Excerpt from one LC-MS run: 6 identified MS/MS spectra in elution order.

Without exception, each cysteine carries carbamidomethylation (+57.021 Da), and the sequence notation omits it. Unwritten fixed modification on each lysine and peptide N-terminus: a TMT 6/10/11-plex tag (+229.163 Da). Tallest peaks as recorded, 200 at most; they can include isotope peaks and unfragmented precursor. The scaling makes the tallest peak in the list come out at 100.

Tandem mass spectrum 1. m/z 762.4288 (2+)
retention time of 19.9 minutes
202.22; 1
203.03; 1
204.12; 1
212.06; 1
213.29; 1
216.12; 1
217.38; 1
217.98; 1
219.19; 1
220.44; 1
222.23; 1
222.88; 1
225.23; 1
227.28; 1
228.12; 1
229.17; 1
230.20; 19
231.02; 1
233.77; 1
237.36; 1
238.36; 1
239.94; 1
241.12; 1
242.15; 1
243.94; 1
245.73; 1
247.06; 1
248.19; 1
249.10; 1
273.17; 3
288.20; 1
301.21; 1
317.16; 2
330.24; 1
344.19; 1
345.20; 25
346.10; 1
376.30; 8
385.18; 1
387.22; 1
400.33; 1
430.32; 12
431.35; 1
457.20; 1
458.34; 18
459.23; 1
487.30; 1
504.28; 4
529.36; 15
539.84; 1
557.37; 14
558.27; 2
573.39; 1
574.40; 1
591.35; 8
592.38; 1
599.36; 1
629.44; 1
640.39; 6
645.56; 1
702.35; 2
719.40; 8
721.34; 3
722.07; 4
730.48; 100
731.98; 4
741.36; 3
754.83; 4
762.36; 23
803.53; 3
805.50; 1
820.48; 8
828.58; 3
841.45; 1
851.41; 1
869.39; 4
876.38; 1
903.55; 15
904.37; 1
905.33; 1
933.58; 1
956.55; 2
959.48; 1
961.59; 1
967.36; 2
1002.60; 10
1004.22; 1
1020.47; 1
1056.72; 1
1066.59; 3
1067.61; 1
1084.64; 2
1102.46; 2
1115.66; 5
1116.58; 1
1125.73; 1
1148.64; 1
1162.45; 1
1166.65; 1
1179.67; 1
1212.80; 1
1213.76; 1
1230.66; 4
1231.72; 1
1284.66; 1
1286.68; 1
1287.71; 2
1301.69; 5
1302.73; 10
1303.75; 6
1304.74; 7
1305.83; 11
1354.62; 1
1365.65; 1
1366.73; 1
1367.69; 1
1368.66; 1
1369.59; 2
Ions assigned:
  376.30 y1
  504.28 y2
  591.35 y3
  719.40 y4
  820.48 y5
  1066.59 y7
  345.20 b1
  458.34 b2
  557.37 b3
  702.35 y4-NH3
  803.53 y5-NH3
  1002.60 b7-H2O
  317.16 a1
  430.32 a2
  529.36 a3
  459.23 b2 isotope
  558.27 b3 isotope
  592.38 y3 isotope
  1067.61 y7 isotope
Likeliest peptide: DIVM(ox)TQSQK [0.99]
Theoretical neutral mass: 1522.8431 Da
Bond coverage: 8 of 8
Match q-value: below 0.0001

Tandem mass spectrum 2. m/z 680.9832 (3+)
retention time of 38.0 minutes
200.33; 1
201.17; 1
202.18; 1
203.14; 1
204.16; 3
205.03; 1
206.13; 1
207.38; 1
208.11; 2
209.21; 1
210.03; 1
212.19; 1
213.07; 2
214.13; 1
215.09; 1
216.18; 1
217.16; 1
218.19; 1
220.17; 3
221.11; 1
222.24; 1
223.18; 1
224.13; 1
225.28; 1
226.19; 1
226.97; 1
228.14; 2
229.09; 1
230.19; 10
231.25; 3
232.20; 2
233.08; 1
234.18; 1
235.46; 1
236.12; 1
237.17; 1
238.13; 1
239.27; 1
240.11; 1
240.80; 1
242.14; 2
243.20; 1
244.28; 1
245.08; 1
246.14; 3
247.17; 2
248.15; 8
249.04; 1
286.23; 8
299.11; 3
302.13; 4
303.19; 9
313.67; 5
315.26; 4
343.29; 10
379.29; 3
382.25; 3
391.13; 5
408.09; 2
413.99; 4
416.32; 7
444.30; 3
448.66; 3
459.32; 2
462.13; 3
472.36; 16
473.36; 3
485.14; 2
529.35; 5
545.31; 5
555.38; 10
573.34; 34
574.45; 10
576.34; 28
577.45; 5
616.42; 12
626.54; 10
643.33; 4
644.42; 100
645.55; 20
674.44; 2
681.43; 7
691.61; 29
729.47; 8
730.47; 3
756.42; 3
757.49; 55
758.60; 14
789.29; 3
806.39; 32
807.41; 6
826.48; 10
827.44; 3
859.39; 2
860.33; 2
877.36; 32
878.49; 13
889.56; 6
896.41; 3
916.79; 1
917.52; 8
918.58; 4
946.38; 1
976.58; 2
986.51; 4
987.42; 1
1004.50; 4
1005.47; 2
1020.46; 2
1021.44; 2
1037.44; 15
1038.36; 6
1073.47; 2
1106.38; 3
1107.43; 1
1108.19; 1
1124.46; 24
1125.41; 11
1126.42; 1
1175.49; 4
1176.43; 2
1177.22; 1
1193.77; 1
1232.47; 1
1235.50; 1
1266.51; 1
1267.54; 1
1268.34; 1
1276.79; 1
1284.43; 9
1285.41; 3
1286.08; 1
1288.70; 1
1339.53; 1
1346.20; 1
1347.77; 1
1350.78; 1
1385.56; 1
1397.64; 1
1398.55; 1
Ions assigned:
  303.19 y2
  416.32 y3
  576.34 y4
  806.39 y6
  877.36 y7
  1037.44 y8
  1124.46 y9
  1284.43 y10
  343.29 b1
  472.36 b2
  573.34 b3
  644.42 b4
  757.49 b5
  917.52 b6
  1004.50 b7
  286.23 y2-NH3
  555.38 b3-H2O
  986.51 b7-H2O
  315.26 a1
  444.30 a2
  545.31 a3
  616.42 a4
  729.47 a5
  889.56 a6
  473.36 b2 isotope
  574.45 b3 isotope
  577.45 y4 isotope
  645.55 b4 isotope
  758.60 b5 isotope
  807.41 y6 isotope
  878.49 y7 isotope
  918.58 b6 isotope
  987.42 b7-H2O isotope
  1005.47 b7 isotope
  1038.36 y8 isotope
  1125.41 y9 isotope
  1285.41 y10 isotope
Likeliest peptide: LETALCSCADDCLQR [0.99]
Theoretical neutral mass: 2039.9277 Da
Bond coverage: 12 of 14
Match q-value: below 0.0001

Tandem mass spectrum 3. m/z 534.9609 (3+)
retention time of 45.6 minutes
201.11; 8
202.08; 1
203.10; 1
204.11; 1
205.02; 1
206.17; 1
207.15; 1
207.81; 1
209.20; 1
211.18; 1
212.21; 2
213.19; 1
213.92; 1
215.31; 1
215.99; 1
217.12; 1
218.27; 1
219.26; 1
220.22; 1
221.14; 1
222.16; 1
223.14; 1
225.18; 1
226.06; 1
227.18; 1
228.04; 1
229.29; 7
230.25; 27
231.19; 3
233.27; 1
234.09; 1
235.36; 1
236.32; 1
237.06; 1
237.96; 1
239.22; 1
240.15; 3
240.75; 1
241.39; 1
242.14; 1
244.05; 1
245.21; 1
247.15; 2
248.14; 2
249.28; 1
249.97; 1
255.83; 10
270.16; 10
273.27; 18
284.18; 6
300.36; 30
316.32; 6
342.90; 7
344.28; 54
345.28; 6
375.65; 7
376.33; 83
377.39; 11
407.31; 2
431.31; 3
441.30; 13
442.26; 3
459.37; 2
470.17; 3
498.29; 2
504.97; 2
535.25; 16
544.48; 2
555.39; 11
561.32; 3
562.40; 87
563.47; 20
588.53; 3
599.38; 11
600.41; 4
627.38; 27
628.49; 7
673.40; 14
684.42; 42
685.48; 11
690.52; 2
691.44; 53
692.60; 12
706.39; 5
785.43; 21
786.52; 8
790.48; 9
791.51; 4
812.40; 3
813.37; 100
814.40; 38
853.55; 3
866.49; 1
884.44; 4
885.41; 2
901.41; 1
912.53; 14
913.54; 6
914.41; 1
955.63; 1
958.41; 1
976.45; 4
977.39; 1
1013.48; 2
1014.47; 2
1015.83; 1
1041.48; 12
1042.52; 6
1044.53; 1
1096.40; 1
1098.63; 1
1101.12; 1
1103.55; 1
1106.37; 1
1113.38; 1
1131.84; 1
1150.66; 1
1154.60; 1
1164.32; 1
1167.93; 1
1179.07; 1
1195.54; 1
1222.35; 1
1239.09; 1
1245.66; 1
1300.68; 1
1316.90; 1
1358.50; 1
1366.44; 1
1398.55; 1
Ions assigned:
  376.33 y1
  562.40 y2
  691.44 y3
  790.48 y4
  976.45 y6
  344.28 b1
  441.30 b2
  627.38 b3
  684.42 b4
  342.90 b4²⁺
  813.37 b5
  912.53 b6
  1041.48 b7
  544.48 y2-H2O
  673.40 y3-H2O
  316.32 a1
  599.38 a3
  785.43 a5
  377.39 y1 isotope
  442.26 b2 isotope
  563.47 y2 isotope
  628.49 b3 isotope
  685.48 b4 isotope
  692.60 y3 isotope
  791.51 y4 isotope
  814.40 b5 isotope
  913.54 b6 isotope
  977.39 y6 isotope
  1042.52 b7 isotope
Likeliest peptide: NPWGEVEWK [0.99]
Theoretical neutral mass: 1601.8608 Da
Bond coverage: 8 of 8
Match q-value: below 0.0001

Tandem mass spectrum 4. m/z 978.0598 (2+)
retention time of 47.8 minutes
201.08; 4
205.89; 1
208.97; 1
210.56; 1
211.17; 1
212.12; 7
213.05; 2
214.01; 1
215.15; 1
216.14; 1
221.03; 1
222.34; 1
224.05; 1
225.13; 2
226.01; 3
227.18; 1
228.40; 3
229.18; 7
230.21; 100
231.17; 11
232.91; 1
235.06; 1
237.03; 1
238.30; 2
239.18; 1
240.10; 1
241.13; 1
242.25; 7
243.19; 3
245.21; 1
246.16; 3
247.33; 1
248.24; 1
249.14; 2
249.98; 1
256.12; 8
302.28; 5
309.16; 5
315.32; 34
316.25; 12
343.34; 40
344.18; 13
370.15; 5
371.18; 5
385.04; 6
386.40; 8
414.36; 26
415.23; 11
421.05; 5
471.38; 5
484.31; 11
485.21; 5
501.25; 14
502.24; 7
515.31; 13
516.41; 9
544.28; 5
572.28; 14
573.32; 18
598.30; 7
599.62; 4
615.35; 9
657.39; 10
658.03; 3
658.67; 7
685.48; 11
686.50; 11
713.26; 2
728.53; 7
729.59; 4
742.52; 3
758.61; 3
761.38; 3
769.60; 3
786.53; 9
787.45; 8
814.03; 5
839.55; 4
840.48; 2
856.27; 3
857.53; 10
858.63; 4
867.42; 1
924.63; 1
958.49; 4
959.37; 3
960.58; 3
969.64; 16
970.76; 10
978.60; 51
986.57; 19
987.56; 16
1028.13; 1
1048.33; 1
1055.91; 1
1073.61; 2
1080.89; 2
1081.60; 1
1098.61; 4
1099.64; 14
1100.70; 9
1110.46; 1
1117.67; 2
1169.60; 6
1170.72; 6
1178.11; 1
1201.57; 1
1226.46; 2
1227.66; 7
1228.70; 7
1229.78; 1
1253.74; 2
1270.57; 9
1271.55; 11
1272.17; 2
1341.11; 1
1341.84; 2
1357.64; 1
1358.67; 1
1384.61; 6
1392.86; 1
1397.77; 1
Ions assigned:
  246.16 y2
  501.25 y5
  615.35 y6
  728.53 y7
  1098.61 y10
  1169.60 y11
  1270.57 y12
  343.34 b1
  414.36 b2
  515.31 b3
  572.28 b4
  685.48 b5
  786.53 b6
  857.53 b7
  986.57 b8
  1099.64 b9
  1227.66 b10
  229.18 y2-NH3
  484.31 y5-NH3
  598.30 y6-NH3
  1253.74 y12-NH3
  839.55 b7-H2O
  315.32 a1
  386.40 a2
  544.28 a4
  657.39 a5
  758.61 a6
  729.59 y7 isotope
  858.63 b7 isotope
  1100.70 b9 isotope
  1170.72 y11 isotope
Likeliest peptide: LATGITAELQLNPASAR [0.99]
Theoretical neutral mass: 1954.1050 Da
Bond coverage: 13 of 16
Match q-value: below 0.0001

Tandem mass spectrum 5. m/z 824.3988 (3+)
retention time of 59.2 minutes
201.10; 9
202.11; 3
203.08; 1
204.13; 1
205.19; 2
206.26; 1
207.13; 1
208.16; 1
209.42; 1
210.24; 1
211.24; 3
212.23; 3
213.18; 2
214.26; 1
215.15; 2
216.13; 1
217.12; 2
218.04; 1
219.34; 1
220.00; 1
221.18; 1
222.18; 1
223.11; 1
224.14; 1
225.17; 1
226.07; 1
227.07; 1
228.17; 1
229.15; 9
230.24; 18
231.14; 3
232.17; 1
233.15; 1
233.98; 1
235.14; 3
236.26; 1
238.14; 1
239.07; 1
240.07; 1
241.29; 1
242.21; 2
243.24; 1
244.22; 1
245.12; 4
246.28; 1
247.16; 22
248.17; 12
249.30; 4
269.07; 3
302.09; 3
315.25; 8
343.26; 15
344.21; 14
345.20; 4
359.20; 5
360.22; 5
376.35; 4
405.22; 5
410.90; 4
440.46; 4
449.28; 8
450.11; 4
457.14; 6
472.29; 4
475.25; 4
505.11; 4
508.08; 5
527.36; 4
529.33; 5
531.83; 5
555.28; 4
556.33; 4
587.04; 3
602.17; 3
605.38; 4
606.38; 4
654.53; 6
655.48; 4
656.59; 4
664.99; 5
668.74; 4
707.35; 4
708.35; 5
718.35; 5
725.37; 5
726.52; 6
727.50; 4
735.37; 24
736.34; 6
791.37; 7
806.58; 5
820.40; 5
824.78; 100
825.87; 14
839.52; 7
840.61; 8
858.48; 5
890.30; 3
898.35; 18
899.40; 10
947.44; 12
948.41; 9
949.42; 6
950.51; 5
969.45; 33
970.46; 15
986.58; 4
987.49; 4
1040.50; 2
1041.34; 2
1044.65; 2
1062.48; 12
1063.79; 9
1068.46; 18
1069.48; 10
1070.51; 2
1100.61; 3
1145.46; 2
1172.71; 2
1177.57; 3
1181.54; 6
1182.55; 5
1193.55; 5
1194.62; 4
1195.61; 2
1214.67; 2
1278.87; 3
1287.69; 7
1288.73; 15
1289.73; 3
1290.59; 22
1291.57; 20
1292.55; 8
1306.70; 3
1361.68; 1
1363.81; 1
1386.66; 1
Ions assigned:
  405.22 y3
  605.38 y5
  718.35 y6
  947.44 y9
  1062.48 y10
  531.83 y10²⁺
  1193.55 y11
  1290.59 y12
  505.11 b2
  735.37 b4
  898.35 b5
  1068.46 b7
  1181.54 b8
  791.37 b12²⁺
  1040.50 a7
  969.45 b16²⁺ or b6
  736.34 b4 isotope
  899.40 b5 isotope
  948.41 y9 isotope
  1069.48 b7 isotope
  1182.55 b8 isotope
  1194.62 y11 isotope
  1291.57 y12 isotope
Likeliest peptide: DCTEYAVLPMDGATLAEVMR [0.99]
Theoretical neutral mass: 2470.1745 Da
Bond coverage: 12 of 19
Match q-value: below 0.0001

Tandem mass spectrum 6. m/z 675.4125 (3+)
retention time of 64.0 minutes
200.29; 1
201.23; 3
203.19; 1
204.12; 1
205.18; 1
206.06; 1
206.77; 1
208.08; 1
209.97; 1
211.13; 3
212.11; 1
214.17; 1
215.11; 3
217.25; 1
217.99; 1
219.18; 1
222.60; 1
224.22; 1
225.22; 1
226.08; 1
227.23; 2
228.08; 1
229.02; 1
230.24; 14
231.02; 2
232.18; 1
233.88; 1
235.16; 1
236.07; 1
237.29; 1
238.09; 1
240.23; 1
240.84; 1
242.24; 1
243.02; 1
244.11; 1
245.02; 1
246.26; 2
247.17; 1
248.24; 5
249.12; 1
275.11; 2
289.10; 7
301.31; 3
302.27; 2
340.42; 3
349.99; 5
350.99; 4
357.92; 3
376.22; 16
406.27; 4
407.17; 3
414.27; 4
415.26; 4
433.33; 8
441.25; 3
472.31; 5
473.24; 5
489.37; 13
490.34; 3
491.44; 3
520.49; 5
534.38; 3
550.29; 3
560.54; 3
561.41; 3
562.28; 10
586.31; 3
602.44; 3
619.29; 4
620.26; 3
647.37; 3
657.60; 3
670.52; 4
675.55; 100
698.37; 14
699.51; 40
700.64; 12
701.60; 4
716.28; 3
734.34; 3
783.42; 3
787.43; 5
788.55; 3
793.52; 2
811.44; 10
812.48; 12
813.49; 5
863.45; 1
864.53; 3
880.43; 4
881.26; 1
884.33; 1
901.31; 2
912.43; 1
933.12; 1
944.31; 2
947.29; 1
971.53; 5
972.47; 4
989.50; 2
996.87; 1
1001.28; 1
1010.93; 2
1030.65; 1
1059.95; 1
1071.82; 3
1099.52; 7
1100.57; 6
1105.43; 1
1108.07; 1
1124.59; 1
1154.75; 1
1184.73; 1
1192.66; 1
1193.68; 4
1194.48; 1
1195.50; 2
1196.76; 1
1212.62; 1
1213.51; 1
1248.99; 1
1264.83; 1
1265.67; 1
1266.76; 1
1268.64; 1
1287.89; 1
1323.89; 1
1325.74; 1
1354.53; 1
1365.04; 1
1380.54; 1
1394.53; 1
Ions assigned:
  376.22 y1
  489.37 y2
  602.44 y3
  699.51 y4
  812.48 y5
  472.31 b2
  698.37 b4
  811.44 b5
  971.53 b6
  1099.52 b7
  550.29 b7²⁺
  1212.62 b8
  1325.74 b9
  1196.76 y8-NH3
  793.52 b5-H2O
  783.42 a5
  490.34 y2 isotope
  700.64 y4 isotope
  813.49 y5 isotope
  1100.57 b7 isotope
  1213.51 b8 isotope
Likeliest peptide: LEPELCQILPLLK [0.99]
Theoretical neutral mass: 2023.2157 Da
Bond coverage: 10 of 12
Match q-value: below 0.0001

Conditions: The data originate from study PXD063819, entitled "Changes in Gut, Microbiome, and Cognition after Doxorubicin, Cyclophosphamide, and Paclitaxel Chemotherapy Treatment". This sample is of Mus musculus origin. The digesting enzyme was trypsin. MS/MS acquired on Orbitrap Eclipse. Low-resolution MS/MS; allow 0.5 m/z on fragment masses.